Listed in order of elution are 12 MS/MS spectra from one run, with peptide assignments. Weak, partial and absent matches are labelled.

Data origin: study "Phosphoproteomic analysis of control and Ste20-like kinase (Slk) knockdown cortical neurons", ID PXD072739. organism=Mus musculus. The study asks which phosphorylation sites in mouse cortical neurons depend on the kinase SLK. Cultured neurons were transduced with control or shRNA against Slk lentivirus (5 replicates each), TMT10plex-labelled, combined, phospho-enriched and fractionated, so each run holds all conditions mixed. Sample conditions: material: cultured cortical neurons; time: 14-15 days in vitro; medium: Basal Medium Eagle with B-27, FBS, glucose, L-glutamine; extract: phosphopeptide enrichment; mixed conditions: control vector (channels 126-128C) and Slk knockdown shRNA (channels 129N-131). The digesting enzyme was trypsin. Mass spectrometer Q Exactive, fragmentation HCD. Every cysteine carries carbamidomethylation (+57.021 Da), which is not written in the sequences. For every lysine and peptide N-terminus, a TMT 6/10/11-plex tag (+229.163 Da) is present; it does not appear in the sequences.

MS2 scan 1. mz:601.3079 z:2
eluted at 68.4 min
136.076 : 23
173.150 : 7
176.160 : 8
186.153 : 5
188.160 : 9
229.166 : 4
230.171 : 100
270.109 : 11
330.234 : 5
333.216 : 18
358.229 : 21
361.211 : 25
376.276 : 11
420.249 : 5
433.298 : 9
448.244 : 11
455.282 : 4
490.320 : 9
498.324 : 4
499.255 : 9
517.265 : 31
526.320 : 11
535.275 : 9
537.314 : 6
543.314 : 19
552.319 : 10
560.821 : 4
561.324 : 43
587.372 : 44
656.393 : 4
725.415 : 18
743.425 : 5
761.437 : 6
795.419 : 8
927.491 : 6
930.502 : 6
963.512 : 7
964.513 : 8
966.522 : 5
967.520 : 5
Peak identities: 230.171 [whole tag], 333.216 [a1], 361.211 [b1], 376.276 [y1], 420.249 [a2], 433.298 [y2], 448.244 [b2], 490.320 [y3], 517.265 [b3-98], 552.319 [prec-98(2+)], 587.372 [y4], 656.393 [y5-98], 743.425 [y6-98]
Suggested sequence: MSS[Phospho]PGGK
Confidence in the match: 0.99
Also possible: nothing close
Precursor mass error: +2.7 ppm
Precursor neutral mass: 1200.601 Da

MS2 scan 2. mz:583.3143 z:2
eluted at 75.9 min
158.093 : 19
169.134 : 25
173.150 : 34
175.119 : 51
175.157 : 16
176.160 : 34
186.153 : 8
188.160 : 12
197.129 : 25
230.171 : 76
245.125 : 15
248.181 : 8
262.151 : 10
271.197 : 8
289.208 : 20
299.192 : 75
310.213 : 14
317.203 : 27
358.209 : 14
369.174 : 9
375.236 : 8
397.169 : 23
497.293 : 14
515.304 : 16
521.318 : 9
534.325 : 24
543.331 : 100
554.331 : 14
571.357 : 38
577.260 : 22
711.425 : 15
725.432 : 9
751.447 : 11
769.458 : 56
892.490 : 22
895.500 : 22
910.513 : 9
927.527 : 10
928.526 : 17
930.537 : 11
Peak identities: 158.093 [y1-17], 175.119 [y1], 230.171 [whole tag], 245.125 [y2-17], 262.151 [y2], 310.213 [int(PVL)], 358.209 [y3-17], 369.174 [a1], 375.236 [y3], 397.169 [b1], 497.293 [b3-98], 534.325 [prec-98(2+)], 554.331 [y5-17], 571.357 [y5], 577.260 [b3-18], 751.447 [y7-18], 769.458 [y7]
Suggested sequence: S[Phospho]PTPVLSR
Confidence in the match: 0.99
Also possible: nothing close
Precursor mass error: +2.9 ppm
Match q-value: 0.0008
Precursor neutral mass: 1164.614 Da

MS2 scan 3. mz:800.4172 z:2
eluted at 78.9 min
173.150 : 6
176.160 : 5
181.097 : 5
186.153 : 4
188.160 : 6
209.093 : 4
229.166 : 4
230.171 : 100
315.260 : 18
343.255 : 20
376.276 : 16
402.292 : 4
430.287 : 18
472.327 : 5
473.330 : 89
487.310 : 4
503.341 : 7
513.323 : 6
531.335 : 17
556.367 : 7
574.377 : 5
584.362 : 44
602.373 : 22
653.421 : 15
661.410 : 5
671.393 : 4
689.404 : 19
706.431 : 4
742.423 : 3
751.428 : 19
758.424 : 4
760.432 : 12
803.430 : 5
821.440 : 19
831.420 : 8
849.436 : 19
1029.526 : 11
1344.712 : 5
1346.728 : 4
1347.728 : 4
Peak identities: 230.171 [whole tag], 315.260 [a1], 343.255 [b1], 376.276 [y1], 402.292 [a2], 430.287 [b2], 473.330 [y2], 503.341 [a3], 513.323 [b3-18], 531.335 [b3], 556.367 [y3-98], 574.377 [a4], 584.362 [b4-18], 602.373 [b4], 653.421 [y4-98], 661.410 [a5], 671.393 [b5-18], 689.404 [b5], 751.428 [prec-98(2+)], 821.440 [a6], 831.420 [b6-18], 849.436 [b6], 1029.526 [b8-98]
Suggested sequence: LSTASCPT[Phospho]PK
Confidence in the match: 0.99
Also possible: nothing close
Precursor mass error: +3.3 ppm
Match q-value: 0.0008
Precursor neutral mass: 1598.820 Da

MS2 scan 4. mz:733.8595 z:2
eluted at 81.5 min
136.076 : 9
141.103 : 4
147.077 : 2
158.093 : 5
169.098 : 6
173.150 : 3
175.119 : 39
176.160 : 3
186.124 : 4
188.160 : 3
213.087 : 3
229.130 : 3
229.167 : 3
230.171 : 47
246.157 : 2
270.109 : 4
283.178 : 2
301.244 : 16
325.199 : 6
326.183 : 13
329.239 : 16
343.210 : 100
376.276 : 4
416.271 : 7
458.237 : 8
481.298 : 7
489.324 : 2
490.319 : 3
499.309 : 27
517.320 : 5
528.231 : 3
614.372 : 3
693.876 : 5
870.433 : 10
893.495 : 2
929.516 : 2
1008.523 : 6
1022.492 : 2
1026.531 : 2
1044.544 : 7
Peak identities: 141.103 [int(PA-28)], 158.093 [y1-17], 169.098 [int(PA)], 175.119 [y1], 213.087 [int(DP)], 229.130 [y2-17], 230.171 [whole tag], 246.157 [y2], 301.244 [a1], 325.199 [y3-18], 326.183 [y3-17], 329.239 [b1], 343.210 [y3], 416.271 [b2], 458.237 [y4], 499.309 [b3-98], 528.231 [int(PSLDD)], 870.433 [y8], 1026.531 [b8-98]
Suggested sequence: VST[Phospho]PSLDDPAR
Confidence in the match: 0.50
Also possible: VSTPS[Phospho]LDDPAR 0.50
Precursor neutral mass: 1465.704 Da

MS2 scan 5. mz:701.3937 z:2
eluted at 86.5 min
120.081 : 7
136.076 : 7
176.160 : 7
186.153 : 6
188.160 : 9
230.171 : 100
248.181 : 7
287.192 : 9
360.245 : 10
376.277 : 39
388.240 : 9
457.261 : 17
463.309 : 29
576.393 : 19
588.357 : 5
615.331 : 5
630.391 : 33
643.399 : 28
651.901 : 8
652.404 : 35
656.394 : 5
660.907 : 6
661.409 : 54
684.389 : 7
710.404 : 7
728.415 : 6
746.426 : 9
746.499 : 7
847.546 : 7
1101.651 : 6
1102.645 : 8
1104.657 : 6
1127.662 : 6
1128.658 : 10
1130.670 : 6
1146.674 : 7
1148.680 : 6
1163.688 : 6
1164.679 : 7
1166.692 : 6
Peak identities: 230.171 [whole tag], 287.192 [b1], 360.245 [a2], 376.277 [y1], 388.240 [b2], 457.261 [b3-98], 463.309 [y2], 576.393 [y3], 615.331 [b5-98], 652.404 [prec-98(2+)], 728.415 [b6-98], 746.499 [y5], 847.546 [y6]
Suggested sequence: GTS[Phospho]TGIISK
Confidence in the match: 0.95
Also possible: nothing close
Precursor mass error: +3.3 ppm
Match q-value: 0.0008
Precursor neutral mass: 1400.773 Da

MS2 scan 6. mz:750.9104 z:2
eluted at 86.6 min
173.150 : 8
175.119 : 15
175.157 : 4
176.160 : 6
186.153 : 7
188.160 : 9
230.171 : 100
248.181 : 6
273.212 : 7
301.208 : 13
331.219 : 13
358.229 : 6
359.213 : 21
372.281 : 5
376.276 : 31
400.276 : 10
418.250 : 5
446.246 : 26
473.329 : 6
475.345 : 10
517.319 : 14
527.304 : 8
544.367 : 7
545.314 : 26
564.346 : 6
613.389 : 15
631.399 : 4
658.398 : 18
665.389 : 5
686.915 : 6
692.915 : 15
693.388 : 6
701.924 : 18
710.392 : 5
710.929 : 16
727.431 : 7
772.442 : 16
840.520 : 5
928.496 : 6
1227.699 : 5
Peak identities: 230.171 [whole tag], 331.219 [a1], 359.213 [b1], 376.276 [y1], 418.250 [a2], 446.246 [b2], 475.345 [y2], 517.319 [a3], 527.304 [b3-18], 544.367 [y3-98], 545.314 [b3], 631.399 [y4-98], 658.398 [b4], 701.924 [prec-98(2+)], 772.442 [b5], 928.496 [b7-98]
Suggested sequence: ESVLNSS[Phospho]VK
Confidence in the match: 0.90
Also possible: ESVLNS[Phospho]SVK 0.10
Precursor mass error: +4.0 ppm
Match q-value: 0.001
Precursor neutral mass: 1499.806 Da

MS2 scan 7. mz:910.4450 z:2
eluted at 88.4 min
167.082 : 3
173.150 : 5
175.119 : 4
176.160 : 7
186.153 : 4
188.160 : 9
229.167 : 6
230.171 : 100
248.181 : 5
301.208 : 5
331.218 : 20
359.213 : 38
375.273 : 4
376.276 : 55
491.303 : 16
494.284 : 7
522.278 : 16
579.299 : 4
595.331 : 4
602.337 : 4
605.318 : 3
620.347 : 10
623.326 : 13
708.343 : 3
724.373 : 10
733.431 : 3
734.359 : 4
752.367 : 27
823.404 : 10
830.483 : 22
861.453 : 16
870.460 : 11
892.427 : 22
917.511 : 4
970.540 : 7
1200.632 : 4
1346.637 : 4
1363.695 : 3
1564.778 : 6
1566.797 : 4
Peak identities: 230.171 [whole tag], 331.218 [a1], 359.213 [b1], 376.276 [y1], 491.303 [y2], 494.284 [a2], 522.278 [b2], 595.331 [a3], 602.337 [y3-18], 605.318 [b3-18], 620.347 [y3], 623.326 [b3], 724.373 [a4], 733.431 [y4], 734.359 [b4-18], 752.367 [b4], 823.404 [b5], 830.483 [y5], 861.453 [prec-98(2+)], 892.427 [b6-98], 970.540 [y7-98], 1200.632 [y9-98], 1346.637 [b10-98], 1363.695 [y10-98]
Suggested sequence: EYTEAS[Phospho]PLEDK
Confidence in the match: 0.99
Also possible: nothing close
Precursor mass error: +3.3 ppm
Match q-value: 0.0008
Precursor neutral mass: 1818.875 Da

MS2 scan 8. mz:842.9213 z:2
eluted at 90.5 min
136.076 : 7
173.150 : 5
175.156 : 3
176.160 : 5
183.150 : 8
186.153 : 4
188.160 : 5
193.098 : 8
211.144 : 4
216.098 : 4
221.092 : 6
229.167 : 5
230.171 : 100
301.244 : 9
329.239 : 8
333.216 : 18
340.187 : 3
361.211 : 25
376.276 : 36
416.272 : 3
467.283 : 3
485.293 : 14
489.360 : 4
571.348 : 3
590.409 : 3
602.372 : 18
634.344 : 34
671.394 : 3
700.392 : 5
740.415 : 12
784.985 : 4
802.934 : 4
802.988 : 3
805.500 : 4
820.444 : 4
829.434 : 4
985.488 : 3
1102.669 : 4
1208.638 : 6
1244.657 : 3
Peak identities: 230.171 [whole tag], 333.216 [a1], 340.187 [int(PIE)], 361.211 [b1], 376.276 [y1], 571.348 [b3], 602.372 [y3], 671.394 [y4-98], 700.392 [b4], 829.434 [b5], 985.488 [b7-98]
Suggested sequence: MPIEESS[Phospho]PEK
Confidence in the match: 0.85
Also possible: MPIEES[Phospho]SPEK 0.10
Precursor mass error: +5.0 ppm
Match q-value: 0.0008
Precursor neutral mass: 1683.828 Da

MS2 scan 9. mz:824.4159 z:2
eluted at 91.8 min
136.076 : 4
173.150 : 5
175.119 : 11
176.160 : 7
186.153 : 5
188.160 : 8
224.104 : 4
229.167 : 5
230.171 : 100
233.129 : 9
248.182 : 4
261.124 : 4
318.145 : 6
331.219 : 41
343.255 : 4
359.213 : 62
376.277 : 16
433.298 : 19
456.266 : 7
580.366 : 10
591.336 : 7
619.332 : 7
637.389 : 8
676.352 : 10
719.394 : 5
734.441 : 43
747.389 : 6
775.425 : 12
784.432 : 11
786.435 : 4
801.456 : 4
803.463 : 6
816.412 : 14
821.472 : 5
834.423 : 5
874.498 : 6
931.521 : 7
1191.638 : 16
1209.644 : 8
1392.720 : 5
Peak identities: 136.076 [imm Y], 230.171 [whole tag], 233.129 [int(PY-28)], 261.124 [int(PY)], 318.145 [int(PYG)], 331.219 [a1], 359.213 [b1], 376.277 [y1], 433.298 [y2], 456.266 [b2], 580.366 [y3], 591.336 [a3], 619.332 [b3], 637.389 [y4], 676.352 [b4], 719.394 [a5], 734.441 [y5], 747.389 [b5], 775.425 [prec-98(2+)], 803.463 [y6-98], 816.412 [b6-98], 874.498 [y7-98], 931.521 [y8-98], 1191.638 [y10-98]
Suggested sequence: EPYGAS[Phospho]PGFGK
Confidence in the match: 0.99
Also possible: nothing close
Precursor mass error: +3.7 ppm
Precursor neutral mass: 1646.817 Da

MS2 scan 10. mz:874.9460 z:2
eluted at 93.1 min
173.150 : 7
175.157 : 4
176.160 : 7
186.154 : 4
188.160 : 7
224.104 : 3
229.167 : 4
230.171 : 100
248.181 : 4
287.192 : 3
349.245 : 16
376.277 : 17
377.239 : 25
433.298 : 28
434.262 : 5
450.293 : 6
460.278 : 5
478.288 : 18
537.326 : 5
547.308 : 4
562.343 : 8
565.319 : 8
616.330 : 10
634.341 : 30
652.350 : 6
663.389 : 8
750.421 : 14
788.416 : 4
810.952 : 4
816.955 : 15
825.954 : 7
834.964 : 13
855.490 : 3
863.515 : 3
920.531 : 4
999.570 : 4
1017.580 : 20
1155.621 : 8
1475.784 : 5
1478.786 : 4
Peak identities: 230.171 [whole tag], 349.245 [a1], 376.277 [y1], 377.239 [b1], 433.298 [y2], 450.293 [a2], 460.278 [b2-18], 478.288 [b2], 537.326 [a3], 547.308 [b3-18], 562.343 [y3], 565.319 [b3], 634.341 [b4-98], 663.389 [y4], 750.421 [y5], 788.416 [b6-98], 825.954 [prec-98(2+)], 920.531 [y7], 999.570 [y8-18], 1017.580 [y8]
Suggested sequence: FTSS[Phospho]PGLSTEGK
Confidence in the match: 0.99
Also possible: nothing close
Precursor mass error: -1.4 ppm
Precursor neutral mass: 1747.877 Da

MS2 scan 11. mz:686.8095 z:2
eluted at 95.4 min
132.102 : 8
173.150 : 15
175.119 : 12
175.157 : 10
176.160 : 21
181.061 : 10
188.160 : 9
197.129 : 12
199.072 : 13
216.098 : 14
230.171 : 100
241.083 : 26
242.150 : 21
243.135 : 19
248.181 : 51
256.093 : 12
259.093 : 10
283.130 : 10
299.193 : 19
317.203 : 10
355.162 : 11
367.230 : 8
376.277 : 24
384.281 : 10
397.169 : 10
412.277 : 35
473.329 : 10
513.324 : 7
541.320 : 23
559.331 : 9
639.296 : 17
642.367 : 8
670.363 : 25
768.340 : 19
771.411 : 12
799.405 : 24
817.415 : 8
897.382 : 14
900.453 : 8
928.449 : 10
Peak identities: 132.102 [y1], 230.171 [whole tag], 242.150 [y2-18], 243.135 [y2-17], 397.169 [b1], 412.277 [b2-98], 541.320 [b3-98], 639.296 [b3], 670.363 [b4-98], 768.340 [b4], 799.405 [b5-98], 897.382 [b5], 928.449 [b6-98]
Suggested sequence: S[Phospho]LEEEESQL
Confidence in the match: 0.99
Also possible: nothing close
Precursor mass error: +2.5 ppm
Precursor neutral mass: 1371.604 Da

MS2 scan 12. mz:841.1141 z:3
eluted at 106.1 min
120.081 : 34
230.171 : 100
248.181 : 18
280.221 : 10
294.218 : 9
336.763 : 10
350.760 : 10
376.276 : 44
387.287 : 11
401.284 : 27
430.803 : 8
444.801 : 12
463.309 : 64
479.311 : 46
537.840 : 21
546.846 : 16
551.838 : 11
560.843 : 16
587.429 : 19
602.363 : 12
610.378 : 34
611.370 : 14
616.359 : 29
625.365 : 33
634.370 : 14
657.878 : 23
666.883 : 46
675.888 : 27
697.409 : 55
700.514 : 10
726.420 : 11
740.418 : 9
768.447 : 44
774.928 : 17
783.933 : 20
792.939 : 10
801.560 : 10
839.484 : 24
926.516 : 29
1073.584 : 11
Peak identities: 120.081 [imm F], 230.171 [whole tag], 294.218 [b1(2+)], 350.760 [b2(2+)], 376.276 [y1], 401.284 [b3(2+)], 444.801 [b4(2+)], 463.309 [y2], 479.311 [b5-98(2+)], 560.843 [b6-98(2+)], 587.429 [b1], 610.378 [y3], 625.365 [b7-98(2+)], 675.888 [b8-98(2+)], 697.409 [y4], 700.514 [b2], 768.447 [y5], 792.939 [b10-98(2+)], 801.560 [b3], 839.484 [y6], 926.516 [y7], 1073.584 [y8]
Suggested sequence: KLTSS[Phospho]YETFSAASFSK
Confidence in the match: 0.95
Also possible: nothing close
Precursor mass error: +3.3 ppm
Precursor neutral mass: 2520.320 Da